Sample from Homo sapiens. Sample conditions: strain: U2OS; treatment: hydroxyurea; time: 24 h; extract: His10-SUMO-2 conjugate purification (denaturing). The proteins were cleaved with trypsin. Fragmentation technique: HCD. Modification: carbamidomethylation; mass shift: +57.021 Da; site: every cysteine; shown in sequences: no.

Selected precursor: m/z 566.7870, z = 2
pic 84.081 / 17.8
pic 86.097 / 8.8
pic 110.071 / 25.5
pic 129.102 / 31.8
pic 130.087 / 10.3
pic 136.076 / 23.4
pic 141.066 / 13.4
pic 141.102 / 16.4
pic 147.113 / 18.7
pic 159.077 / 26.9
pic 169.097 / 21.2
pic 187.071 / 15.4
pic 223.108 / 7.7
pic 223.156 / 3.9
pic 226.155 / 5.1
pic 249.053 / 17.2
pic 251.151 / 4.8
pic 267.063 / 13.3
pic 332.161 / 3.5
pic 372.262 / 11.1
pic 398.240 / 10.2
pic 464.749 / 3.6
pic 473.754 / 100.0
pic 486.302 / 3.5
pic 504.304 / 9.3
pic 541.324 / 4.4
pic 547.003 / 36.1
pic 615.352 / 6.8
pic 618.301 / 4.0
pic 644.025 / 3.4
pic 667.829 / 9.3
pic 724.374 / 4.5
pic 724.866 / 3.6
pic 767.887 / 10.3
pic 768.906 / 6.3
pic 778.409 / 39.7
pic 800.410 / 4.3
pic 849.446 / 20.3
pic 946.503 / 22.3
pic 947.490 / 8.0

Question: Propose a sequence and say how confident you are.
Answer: GEPAYENPKK
Chance of being right: 99%

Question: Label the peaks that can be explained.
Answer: 84.08 -> immonium K-NH3, 129.10 -> y1-H2O, 130.09 -> y1-NH3, 136.08 -> immonium Y, 141.10 -> internal PA-CO, 147.11 -> y1, 159.08 -> a2, 169.10 -> internal PA, 187.07 -> b2, 226.16 -> internal PK, 332.16 -> internal PAY, 372.26 -> y3, 464.75 -> y8-H2O²⁺, 473.75 -> y8²⁺, 486.30 -> y4, 615.35 -> y5, 778.41 -> y6, 849.45 -> y7, 946.50 -> y8

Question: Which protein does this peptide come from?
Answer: Autism susceptibility gene 2 protein (AUTS2, Q8WXX7), residues 967 to 976.